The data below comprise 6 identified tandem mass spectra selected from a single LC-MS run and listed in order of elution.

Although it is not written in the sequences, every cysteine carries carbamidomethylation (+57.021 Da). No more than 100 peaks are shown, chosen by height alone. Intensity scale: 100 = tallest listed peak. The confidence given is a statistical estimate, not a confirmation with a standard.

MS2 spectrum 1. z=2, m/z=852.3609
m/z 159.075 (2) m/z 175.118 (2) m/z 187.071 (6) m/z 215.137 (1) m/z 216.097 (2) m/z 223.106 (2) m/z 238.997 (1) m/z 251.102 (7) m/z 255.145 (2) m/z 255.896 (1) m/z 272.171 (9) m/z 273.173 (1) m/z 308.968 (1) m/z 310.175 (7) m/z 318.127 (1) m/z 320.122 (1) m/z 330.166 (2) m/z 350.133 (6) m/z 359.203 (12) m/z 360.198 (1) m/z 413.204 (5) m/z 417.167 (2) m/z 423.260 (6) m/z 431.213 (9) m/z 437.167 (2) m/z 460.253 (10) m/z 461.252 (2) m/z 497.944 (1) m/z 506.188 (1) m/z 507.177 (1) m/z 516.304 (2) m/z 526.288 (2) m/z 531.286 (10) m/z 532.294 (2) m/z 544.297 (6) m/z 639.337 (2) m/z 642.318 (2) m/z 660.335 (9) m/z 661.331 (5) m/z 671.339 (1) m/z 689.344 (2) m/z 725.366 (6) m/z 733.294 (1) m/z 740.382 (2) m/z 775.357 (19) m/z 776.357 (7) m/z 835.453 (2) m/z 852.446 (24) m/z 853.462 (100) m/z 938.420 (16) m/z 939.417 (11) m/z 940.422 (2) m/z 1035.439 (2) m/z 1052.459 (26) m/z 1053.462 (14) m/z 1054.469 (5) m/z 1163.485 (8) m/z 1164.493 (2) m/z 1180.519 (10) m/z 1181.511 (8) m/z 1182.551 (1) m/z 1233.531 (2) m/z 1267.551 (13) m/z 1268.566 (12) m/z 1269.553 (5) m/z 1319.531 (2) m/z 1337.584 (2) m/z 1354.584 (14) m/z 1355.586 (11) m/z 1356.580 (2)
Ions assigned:
159.075  a(2)
175.118  y(1)
187.071  b(2)
216.097  internal-SQ
223.106  internal-YS-CO
251.102  internal-YS
255.145  y(2)-NH3
272.171  y(2)
273.173  y(2) isotope
350.133  b(3)
359.203  y(3)
437.167  b(4)
460.253  y(4)
506.188  b(5)-H2O
531.286  y(5)
532.294  y(5) isotope
642.318  y(6)-H2O
660.335  y(6)
775.357  y(7)
776.357  y(7) isotope
938.420  y(8)
939.417  y(8) isotope
940.422  y(8) 2nd isotope
1035.439  y(9)-NH3
1052.459  y(9)
1053.462  y(9) isotope
1054.469  y(9) 2nd isotope
1163.485  y(10)-NH3
1164.493  y(10)-NH3 isotope
1180.519  y(10)
1267.551  y(11)
1354.584  y(12)
1355.586  y(12) isotope
1356.580  y(12) 2nd isotope
Likeliest peptide: GEYSSQNYDEATSPR
Est. probability: 99%
Precursor error: +0.1 ppm

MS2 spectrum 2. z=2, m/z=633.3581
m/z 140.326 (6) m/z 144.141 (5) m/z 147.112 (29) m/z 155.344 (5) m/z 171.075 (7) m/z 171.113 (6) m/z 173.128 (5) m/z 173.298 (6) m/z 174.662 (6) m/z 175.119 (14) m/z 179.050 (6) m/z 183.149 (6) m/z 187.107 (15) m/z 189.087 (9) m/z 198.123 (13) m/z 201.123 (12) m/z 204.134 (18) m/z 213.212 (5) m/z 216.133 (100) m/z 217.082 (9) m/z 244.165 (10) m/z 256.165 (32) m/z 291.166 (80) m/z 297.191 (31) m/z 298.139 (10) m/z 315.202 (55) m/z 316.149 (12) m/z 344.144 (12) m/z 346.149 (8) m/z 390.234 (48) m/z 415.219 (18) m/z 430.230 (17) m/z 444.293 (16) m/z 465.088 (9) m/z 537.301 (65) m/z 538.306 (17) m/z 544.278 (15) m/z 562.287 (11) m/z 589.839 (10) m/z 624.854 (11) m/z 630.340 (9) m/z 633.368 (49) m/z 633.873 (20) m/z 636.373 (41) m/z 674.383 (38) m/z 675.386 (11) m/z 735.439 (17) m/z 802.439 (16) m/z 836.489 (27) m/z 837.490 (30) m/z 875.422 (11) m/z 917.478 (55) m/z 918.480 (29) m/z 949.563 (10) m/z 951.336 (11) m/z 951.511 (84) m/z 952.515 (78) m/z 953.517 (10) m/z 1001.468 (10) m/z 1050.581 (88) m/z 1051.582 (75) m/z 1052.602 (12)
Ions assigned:
147.112  y(1)
173.128  internal-TV-CO
187.107  y(2)-NH3
189.087  internal-DT-CO
198.123  b(2)-H2O
201.123  internal-TV
204.134  y(2)
216.133  b(2)
217.082  internal-DT
291.166  y(3)
297.191  b(3)-H2O
298.139  internal-VDT-H2O
315.202  b(3)
316.149  internal-VDT
390.234  y(4)
415.219  internal-VDTV
430.230  b(4)
537.301  y(5)
538.306  y(5) isotope
589.839  y(11)(2+)
630.340  b(6)
636.373  y(6)
735.439  y(7)
836.489  y(8)
951.511  y(9)
952.515  y(9) isotope
953.517  y(9) 2nd isotope
1050.581  y(10)
1051.582  y(10) isotope
Likeliest peptide: SKVDTVVFVSGK
Est. probability: 99%
Precursor error: -0.8 ppm

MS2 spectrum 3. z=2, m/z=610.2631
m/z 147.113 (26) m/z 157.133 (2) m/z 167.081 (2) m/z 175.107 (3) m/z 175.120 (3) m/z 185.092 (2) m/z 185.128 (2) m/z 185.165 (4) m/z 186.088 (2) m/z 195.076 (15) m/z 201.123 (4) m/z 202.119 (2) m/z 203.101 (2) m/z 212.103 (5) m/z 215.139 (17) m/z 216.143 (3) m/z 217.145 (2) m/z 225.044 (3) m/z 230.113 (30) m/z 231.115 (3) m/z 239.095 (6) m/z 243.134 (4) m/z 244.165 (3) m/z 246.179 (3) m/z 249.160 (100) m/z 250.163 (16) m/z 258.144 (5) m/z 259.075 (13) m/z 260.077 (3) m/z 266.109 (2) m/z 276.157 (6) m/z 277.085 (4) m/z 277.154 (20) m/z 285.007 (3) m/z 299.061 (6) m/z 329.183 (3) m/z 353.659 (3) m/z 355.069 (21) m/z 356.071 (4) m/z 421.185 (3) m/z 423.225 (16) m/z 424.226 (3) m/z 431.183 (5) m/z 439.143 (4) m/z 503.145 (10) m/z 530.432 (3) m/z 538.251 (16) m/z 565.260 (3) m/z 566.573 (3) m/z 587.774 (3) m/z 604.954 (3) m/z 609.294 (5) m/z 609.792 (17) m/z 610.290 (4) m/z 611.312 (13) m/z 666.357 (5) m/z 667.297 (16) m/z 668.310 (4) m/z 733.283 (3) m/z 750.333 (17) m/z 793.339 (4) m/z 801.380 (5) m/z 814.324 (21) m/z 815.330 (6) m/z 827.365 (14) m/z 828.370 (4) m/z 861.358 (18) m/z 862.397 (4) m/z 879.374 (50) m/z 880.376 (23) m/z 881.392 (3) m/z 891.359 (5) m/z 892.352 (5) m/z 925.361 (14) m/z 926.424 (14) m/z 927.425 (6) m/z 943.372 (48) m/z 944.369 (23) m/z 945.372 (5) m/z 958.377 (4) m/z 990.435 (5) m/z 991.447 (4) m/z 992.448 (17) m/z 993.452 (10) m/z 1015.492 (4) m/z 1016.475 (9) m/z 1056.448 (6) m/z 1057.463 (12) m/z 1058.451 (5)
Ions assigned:
147.113  y(1)
215.139  internal-LE-CO
216.143  internal-LE-CO isotope
243.134  internal-LE
249.160  a(2)
250.163  a(2) isotope
258.144  y(2)-H2O
259.075  internal-EM(ox)-H2O
260.077  internal-EM(ox)-H2O isotope
276.157  y(2)
277.085  internal-EM(ox)
277.154  b(2)
423.225  y(3)
424.226  y(3) isotope
538.251  y(4)
667.297  y(5)
750.333  y(6)-CH4SO
814.324  y(6)
815.330  y(6) isotope
879.374  y(7)-CH4SO
880.376  b(7)-CH4SO
925.361  y(7)-H2O
943.372  y(7)
944.369  y(7) isotope
945.372  y(7) 2nd isotope
1056.448  y(8)
Likeliest peptide: YLEM(ox)EDFEK
Est. probability: 99%
Precursor error: +0.2 ppm

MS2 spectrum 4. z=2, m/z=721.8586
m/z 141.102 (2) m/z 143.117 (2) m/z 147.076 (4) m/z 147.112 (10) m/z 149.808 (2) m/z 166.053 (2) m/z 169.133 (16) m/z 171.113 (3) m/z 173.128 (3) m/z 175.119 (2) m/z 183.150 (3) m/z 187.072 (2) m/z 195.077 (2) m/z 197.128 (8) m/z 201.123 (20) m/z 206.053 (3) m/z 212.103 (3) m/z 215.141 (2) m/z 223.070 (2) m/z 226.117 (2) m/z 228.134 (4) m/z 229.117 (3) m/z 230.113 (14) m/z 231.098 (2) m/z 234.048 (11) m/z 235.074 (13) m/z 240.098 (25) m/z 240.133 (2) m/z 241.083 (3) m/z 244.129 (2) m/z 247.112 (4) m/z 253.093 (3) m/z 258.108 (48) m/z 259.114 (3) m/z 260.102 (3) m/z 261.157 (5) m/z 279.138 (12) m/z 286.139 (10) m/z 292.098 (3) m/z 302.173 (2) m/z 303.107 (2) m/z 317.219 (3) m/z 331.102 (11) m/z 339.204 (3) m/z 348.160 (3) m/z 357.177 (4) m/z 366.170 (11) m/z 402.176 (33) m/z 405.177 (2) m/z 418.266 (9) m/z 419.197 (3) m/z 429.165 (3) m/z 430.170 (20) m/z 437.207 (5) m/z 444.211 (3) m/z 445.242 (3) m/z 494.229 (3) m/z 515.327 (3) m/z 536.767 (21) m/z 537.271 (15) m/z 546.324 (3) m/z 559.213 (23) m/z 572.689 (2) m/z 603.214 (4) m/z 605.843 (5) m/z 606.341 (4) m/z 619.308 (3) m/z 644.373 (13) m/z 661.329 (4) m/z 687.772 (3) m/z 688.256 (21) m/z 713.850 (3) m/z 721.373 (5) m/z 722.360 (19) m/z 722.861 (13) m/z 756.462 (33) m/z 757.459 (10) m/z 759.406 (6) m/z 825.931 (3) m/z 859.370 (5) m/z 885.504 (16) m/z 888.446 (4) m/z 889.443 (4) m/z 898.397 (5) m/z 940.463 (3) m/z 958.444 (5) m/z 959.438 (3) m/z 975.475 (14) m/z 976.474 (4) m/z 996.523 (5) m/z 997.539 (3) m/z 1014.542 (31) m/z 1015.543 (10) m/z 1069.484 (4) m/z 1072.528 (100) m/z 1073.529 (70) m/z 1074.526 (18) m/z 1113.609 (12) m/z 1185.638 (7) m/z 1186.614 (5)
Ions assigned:
175.119  y(1)
230.113  a(2)
240.098  b(2)-H2O
241.083  b(2)-NH3
258.108  b(2)
259.114  b(2) isotope
339.204  internal-QIP
357.177  internal-ELN
429.165  internal-PSED
515.327  y(4)
536.767  y(9)(2+)
537.271  y(9)(2+) isotope
644.373  y(5)
759.406  y(6)
888.446  y(7)
889.443  y(7) isotope
958.444  y(8)-NH3
975.475  y(8)
976.474  y(8) isotope
1072.528  y(9)
1073.529  y(9) isotope
1074.526  y(9) 2nd isotope
Likeliest peptide: EQIPSEDELNLR
Est. probability: 99%
Precursor error: -1.6 ppm

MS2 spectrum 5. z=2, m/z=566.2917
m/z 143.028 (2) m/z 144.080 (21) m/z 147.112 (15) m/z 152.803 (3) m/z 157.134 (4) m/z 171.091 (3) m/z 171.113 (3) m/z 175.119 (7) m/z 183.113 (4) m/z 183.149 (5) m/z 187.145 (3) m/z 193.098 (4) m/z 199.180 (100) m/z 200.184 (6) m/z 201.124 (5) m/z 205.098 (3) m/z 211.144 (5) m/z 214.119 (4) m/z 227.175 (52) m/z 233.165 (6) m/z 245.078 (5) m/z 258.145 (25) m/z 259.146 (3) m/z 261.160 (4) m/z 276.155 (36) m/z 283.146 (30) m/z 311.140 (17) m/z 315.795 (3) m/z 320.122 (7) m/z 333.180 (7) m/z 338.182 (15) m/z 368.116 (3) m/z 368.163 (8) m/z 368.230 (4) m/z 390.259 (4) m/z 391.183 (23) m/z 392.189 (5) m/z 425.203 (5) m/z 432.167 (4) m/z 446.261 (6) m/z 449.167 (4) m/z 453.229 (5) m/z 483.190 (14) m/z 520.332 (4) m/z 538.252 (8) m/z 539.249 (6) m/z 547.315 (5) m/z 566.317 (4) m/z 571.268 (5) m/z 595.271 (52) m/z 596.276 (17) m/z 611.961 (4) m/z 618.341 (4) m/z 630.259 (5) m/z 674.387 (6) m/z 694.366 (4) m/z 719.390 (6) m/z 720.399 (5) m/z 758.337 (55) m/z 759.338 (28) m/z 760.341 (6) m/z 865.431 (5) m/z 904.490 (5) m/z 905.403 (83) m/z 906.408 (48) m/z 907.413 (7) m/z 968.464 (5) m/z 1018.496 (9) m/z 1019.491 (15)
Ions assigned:
147.112  y(1)
199.180  a(2)
200.184  a(2) isotope
205.098  internal-GF
227.175  b(2)
233.165  internal-LF-CO
245.078  internal-DE
258.145  y(2)-H2O
259.146  y(2)-H2O isotope
261.160  internal-LF
276.155  y(2)
283.146  internal-FY-CO
311.140  internal-FY
320.122  internal-GFD
368.163  internal-FYG
391.183  y(3)
392.189  y(3) isotope
449.167  internal-GFDE
483.190  internal-YGFD
538.252  y(4)
595.271  y(5)
596.276  y(5) isotope
758.337  y(6)
759.338  y(6) isotope
760.341  y(6) 2nd isotope
905.403  y(7)
906.408  y(7) isotope
907.413  y(7) 2nd isotope
1018.496  y(8)
Likeliest peptide: ILFYGFDEK
Est. probability: 99%
Precursor error: +3.6 ppm

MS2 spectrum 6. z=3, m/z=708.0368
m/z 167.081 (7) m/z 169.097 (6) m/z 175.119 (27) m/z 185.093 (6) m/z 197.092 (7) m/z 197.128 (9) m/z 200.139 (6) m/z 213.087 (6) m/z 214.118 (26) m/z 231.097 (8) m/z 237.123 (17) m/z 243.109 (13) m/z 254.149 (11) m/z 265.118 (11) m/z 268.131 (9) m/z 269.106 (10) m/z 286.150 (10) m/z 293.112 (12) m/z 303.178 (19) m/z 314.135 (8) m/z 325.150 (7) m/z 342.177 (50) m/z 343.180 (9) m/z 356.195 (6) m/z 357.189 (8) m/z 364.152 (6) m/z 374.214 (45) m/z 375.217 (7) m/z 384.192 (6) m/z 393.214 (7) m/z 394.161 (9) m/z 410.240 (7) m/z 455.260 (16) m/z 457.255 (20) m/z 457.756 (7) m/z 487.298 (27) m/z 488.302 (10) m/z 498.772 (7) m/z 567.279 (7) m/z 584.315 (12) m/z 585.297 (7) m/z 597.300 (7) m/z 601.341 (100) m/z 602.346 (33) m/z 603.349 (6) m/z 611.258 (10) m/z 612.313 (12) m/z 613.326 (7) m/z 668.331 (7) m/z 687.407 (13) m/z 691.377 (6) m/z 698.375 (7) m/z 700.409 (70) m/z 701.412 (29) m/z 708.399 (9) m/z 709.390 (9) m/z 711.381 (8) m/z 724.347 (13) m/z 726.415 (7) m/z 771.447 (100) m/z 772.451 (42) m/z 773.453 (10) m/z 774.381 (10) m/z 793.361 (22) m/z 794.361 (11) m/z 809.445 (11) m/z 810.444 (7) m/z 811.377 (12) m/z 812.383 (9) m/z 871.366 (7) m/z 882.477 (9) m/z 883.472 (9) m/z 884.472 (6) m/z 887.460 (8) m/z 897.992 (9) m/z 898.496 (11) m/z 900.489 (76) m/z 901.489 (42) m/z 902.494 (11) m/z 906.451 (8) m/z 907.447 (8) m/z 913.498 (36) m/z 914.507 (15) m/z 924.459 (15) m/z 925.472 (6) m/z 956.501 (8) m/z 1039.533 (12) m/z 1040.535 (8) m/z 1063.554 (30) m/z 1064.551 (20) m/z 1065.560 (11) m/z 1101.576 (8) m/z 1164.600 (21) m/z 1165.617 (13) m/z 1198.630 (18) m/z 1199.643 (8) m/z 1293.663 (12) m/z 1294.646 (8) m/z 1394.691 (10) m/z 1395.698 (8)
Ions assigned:
269.106  b(2)
457.255  y(9)(2+)
457.756  y(9)(2+) isotope
498.772  y(10)-H2O(2+)
611.258  b(5)
687.407  y(7)
724.347  b(6)
793.361  b(7)-H2O
794.361  b(7)-H2O isotope
811.377  b(7)
812.383  b(7) isotope
906.451  b(8)-H2O
907.447  b(8)-H2O isotope
913.498  y(9)
914.507  y(9) isotope
924.459  b(8)
1101.576  y(11)
1198.630  y(12)
1199.643  y(12) isotope
Likeliest peptide: MHLDNISLPSTPEGALEAVK
Est. probability: 99%
Precursor error: +5.2 ppm

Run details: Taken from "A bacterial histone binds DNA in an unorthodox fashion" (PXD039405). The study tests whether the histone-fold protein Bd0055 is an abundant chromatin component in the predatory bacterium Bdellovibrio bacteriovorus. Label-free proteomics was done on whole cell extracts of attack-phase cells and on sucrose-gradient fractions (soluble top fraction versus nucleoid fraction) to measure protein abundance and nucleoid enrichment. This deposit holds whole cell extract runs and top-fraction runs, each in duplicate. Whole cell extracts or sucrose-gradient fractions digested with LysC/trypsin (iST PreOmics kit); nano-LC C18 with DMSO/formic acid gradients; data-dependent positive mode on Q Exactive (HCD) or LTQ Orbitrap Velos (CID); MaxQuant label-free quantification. Conditions of this sample: organism: Bdellovibrio bacteriovorus; material: cells; extract: whole cell extract; method: Q Exactive, HCD, 120 min gradient. The digest was prepared with trypsin. Acquired with HCD fragmentation.